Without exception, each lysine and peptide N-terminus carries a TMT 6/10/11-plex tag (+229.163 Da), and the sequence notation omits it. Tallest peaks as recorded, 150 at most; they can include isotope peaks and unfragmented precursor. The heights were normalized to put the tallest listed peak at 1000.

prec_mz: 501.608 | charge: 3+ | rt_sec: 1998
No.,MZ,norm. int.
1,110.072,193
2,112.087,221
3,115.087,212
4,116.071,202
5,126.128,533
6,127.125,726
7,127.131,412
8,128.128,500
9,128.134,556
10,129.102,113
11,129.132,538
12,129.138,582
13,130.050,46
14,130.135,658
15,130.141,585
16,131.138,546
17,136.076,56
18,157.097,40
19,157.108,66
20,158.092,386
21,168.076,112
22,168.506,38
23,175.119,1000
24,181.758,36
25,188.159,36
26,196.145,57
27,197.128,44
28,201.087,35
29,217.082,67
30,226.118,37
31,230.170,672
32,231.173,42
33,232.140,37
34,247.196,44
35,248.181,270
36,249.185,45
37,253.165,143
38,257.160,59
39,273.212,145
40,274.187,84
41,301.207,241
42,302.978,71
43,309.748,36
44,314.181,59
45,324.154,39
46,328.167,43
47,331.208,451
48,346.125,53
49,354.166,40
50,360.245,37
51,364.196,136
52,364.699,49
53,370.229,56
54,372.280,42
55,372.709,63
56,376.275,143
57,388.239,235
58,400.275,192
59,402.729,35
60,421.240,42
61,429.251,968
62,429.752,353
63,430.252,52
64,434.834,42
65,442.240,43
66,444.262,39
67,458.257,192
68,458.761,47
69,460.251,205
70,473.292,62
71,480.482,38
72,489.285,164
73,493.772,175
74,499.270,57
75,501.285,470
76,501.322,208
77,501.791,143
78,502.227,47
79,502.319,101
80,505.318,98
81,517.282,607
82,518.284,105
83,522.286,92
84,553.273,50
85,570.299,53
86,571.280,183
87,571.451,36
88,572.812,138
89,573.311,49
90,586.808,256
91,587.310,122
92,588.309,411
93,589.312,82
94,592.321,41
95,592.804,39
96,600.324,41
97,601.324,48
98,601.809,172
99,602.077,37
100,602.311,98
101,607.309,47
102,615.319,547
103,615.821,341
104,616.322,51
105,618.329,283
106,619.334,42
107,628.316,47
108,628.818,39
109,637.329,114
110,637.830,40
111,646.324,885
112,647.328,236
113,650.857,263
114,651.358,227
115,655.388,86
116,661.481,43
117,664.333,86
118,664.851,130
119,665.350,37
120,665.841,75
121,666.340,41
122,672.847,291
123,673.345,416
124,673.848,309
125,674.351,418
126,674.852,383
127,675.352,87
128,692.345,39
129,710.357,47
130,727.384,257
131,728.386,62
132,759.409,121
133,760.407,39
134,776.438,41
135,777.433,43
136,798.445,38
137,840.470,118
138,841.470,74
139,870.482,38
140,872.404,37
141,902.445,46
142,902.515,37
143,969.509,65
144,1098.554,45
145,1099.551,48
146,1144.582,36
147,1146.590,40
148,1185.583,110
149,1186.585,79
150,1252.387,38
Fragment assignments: 175.119 (y1), 429.251 (y7^2), 646.324 (b4), 127.125 (reporter ion), 230.170 (intact tag), 130.135 (reporter ion), 517.282 (b3), 130.141 (reporter ion), 129.138 (reporter ion), 128.134 (reporter ion), 615.319 (b9^2), 131.138 (reporter ion), 129.132 (reporter ion), 126.128 (reporter ion), 128.128 (reporter ion), 331.208 (y3), 127.131 (reporter ion), 588.309 (y5), 158.092 (y1-17), 429.752 (y7^2 13C), 615.821 (b9^2 13C), 618.329 (a4), 727.384 (y6-17), 586.808 (b8^2), 301.207 (b1), 647.328 (b4 13C), 388.239 (b2), 112.087 (immonium R-17), 460.251 (y4), 458.257 (b6^2), 571.280 (y5-17), 493.772 (y8^2), 601.809 (y10^2), 489.285 (a3), 273.212 (a1), 364.196 (y6-17^2), 664.851 (b10^2), 587.310 (b8^2 13C), 759.409 (b5), 840.470 (y7-17), 129.102 (internal-GV-28), 1185.583 (y10-17), 518.284 (b3 13C), 602.311 (y10^2 13C), 522.286 (b7^2), 274.187 (y2), 589.312 (y5 13C), 1186.585 (y10-17 13C), 841.470 (y7-17 13C), 217.082 (internal-SE), 157.108 (y1-18), 969.509 (y8-17), 372.709 (y6^2), 728.386 (y6-17 13C), 314.181 (y3-17), 257.160 (y2-17), 499.270 (b3-18), 370.229 (b2-18), 570.299 (y5-18), 346.125 (internal-SEE), 430.252 (y7^2 13C2), 616.322 (b9^2 13C2), 364.699 (y6-17^2 13C), 1099.551 (y9-17 13C), 458.761 (b6^2 13C), 628.316 (b4-18), 1098.554 (y9-17), 442.240 (y4-18), 231.173 (intact tag 13C), 619.334 (a4 13C), 157.097 (internal-GV), 592.804 (y10-18^2), 760.407 (b5 13C), 665.350 (b10^2 13C), 360.245 (a2)
Proposed peptide: ASEELRQEGVR
Estimated probability: 0.99
Calculated monoisotopic mass: 1501.8052 Da
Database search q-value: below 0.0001
From protein: Collagen alpha-3(VI) chain (COL6A3, A0A5F5PTP6)
Residues: 2071-2081
Taxon: Equus caballus
Observed mass: 1501.802 Da

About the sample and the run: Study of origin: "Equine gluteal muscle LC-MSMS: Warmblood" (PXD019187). The sample was taken from Equus caballus. Experimental condition: strain: Warmblood; material: gluteus medius muscle; mixed groups: myofibrillar myopathy and control horses in one TMT10 set; extract: RIPA buffer protein extract, tryptic peptides. Digested with trypsin. Spectra from Q Exactive HF.